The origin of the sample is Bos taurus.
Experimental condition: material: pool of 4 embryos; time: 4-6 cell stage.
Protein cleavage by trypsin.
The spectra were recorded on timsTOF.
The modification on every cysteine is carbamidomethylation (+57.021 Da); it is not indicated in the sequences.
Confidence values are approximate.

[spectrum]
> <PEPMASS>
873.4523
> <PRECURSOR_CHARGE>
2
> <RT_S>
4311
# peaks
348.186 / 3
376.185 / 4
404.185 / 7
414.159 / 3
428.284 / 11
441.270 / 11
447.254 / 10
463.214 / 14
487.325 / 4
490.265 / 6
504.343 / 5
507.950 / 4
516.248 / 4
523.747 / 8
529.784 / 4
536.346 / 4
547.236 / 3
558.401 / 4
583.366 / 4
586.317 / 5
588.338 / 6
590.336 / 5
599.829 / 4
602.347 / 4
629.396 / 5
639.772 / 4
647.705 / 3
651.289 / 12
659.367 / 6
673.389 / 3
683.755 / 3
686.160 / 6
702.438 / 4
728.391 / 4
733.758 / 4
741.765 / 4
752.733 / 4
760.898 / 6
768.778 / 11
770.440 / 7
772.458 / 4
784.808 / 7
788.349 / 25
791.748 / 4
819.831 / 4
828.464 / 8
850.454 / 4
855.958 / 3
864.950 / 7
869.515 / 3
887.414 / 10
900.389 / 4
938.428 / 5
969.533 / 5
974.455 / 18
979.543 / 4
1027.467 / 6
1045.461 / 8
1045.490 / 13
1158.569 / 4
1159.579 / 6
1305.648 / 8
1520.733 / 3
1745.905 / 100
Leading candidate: LLVDFLASVHSTDNSK
Confidence in the match: very strong
Alternative assignments: n/a
Modifications: none | Precursor error: -5.4 ppm | Matched intensity: 52% | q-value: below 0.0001 | Protein match: Monoacylglycerol lipase ABHD6 (ABHD6, Q1LZ86) | Taxon: Bos taurus | Measured neutral mass: 1744.890 Da
Labelled peaks: 348.186 -> y3 | 463.214 -> y4 | 651.289 -> y6 | 788.349 -> y7 | 887.414 -> y8 | 974.455 -> y9 | 1045.490 -> y10 | 1158.569 -> y11 | 1305.648 -> y12 | 441.270 -> b4 | 588.338 -> b5 | 772.458 -> b7 | 547.236 -> y5-17 | 1027.467 -> y10-18 | 864.950 -> precursor-17^2+ | 1745.905 -> precursor | 376.185 -> int DFL